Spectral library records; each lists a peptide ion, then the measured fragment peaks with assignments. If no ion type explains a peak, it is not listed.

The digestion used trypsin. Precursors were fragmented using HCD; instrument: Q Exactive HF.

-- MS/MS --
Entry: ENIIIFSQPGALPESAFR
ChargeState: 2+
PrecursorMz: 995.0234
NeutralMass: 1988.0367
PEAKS
155.081|6% PG internal
244.092|19% b(2)
339.163|6% b(3)-H2O
357.177|35% b(3)
452.247|7% b(4)-H2O
470.257|23% b(4)
583.343|12% b(5)
706.346|22% y(6)
808.426|6% y(15)-NH3 2+
819.432|6% y(7)
1044.545|100% y(10)
1172.589|12% y(11)
1259.626|22% y(12)
1406.706|37% y(13)
1519.775|18% y(14)
1520.769|18% y(14) M+1
Match confidence: 0.99

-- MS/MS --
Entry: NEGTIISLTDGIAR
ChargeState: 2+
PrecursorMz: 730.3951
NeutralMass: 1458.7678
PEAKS
175.118|23% y(1)
189.087|40% TD-CO internal
199.071|31% TD-H2O internal
216.097|21% a(2)
217.080|19% TD internal
244.092|41% b(2)
301.113|14% b(3)
384.151|40% b(4)-H2O
402.160|29% b(4)
416.257|24% y(4)
497.231|23% b(5)-H2O
632.333|27% y(6)
721.376|12% precursor-H2O 2+
745.412|21% y(7)
832.449|100% y(8)
945.532|92% y(9)
1216.683|28% y(12)
Match confidence: 0.99

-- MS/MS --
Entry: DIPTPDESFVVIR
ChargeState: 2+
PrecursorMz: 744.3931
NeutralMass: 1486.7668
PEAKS
120.081|6% Imm-F
171.112|26% PT-CO internal
175.119|6% y(1)
181.096|5% PT-H2O internal
199.107|42% PT internal
201.123|26% a(2)
213.087|5% PD internal
229.118|4% b(2)
288.204|3% y(2)
342.130|3% PDE internal
387.273|3% y(3)
486.342|3% y(4)
522.283|3% y(9)-H2O 2+
531.283|91% y(9) 2+
581.806|13% y(10) 2+
621.328|12% y(11)-H2O 2+
630.333|35% y(11) 2+
633.408|6% y(5)
720.435|10% y(6)
849.478|15% y(7)
964.505|10% y(8)
1061.559|100% y(9)
1162.602|10% y(10)
1259.657|26% y(11)
Match confidence: 0.99

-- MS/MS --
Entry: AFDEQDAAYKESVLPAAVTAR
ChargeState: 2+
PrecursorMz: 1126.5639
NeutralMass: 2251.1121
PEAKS
175.119|11% y(1)
245.077|7% DE internal
334.138|12% b(3)
347.203|8% y(3)
373.135|8% DEQ internal
446.275|9% y(4)
685.397|100% y(7)
706.272|16% b(6)
773.930|7% y(15) 2+
774.430|8% y(15) 2+ M+1
777.305|11% b(7)
798.485|45% y(8)
848.342|19% b(8)
895.479|10% y(17) 2+
897.550|13% y(9)
959.998|20% y(18) 2+
984.585|50% y(10)
1011.417|16% b(9)
1017.506|11% y(19) 2+
1113.624|52% y(11)
1117.560|13% precursor-H2O 2+
1118.050|29% precursor-NH3 2+
1241.715|50% y(12)
1268.549|11% b(11)
1355.583|8% b(12)
1404.783|61% y(13)
1475.818|33% y(14)
1546.845|18% y(15)
1567.737|15% b(14)
1661.875|11% y(16)
Match confidence: 0.99